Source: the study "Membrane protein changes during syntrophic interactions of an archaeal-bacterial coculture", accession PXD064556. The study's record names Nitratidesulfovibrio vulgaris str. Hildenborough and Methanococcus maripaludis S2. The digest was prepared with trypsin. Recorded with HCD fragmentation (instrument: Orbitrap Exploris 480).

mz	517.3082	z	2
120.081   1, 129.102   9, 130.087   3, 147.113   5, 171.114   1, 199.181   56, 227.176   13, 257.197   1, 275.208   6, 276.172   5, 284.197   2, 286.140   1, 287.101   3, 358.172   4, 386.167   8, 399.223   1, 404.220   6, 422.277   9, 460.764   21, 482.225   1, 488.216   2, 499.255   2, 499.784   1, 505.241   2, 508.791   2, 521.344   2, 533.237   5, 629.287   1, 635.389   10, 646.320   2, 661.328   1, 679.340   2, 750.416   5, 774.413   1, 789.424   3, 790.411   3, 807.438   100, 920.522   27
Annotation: 120.081 is imm F, 129.102 is y_1-H2O, 130.087 is y_1-NH3, 147.113 is y_1, 171.114 is internal-LG, 199.181 is a_2, 227.176 is b_2, 257.197 is y_2-H2O, 275.208 is y_2, 276.172 is internal-FK, 284.197 is b_3, 286.140 is internal-LGD, 287.101 is internal-GDN, 386.167 is internal-GDNV, 399.223 is b_4, 404.220 is y_7++, 422.277 is y_3, 460.764 is y_8++, 508.791 is parent-NH3++, 521.344 is y_4, 635.389 is y_5, 750.416 is y_6, 789.424 is y_7-H2O, 790.411 is y_7-NH3, 807.438 is y_7, 920.522 is y_8
Likeliest peptide: LLGDNVFKK 99%
Matched intensity: 93%
Bonds covered: 8 of 8
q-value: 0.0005
From protein: Elongation factor 1-alpha (tuf, Q6LXI1)
Protein's organism: Methanococcus maripaludis
Neutral mass: 1032.602 Da